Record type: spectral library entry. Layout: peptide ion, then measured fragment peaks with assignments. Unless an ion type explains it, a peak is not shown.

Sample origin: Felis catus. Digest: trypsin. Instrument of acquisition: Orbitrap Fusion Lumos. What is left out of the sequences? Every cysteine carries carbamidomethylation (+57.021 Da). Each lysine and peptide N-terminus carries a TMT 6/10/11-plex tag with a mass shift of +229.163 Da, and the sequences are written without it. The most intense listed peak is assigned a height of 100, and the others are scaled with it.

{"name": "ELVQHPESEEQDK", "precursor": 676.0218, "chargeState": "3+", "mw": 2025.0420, "data": [[110.0708, 65.2, "immonium H"], [199.1068, 9.5, "internal PE-CO"], [227.1019, 19.1, "internal PE"], [230.1695, 50.3, "tag ion"], [314.1337, 9.5, "internal PES"], [331.2167, 10.6, "a1"], [359.2119, 12.0, "b1"], [376.2750, 46.2, "y1"], [418.7444, 9.7, "b5 2+"], [472.2948, 32.3, "b2"], [491.3024, 19.3, "y2"], [531.7968, 10.1, "b7 2+"], [571.3638, 56.3, "b3"], [572.2159, 10.8, "internal PESEE"], [595.7875, 27.0, "y8 2+"], [619.3602, 21.6, "y3"], [671.4285, 16.4, "a4"], [699.4218, 100.0, "b4"], [730.3918, 16.1, "y4-H2O"], [748.4029, 34.4, "y4"], [836.4803, 35.9, "b5"], [877.4489, 13.7, "y5"], [964.4755, 43.9, "y6"], [1093.5082, 15.2, "y7"], [1190.5706, 31.7, "y8"]]}
Chance of being right: 99%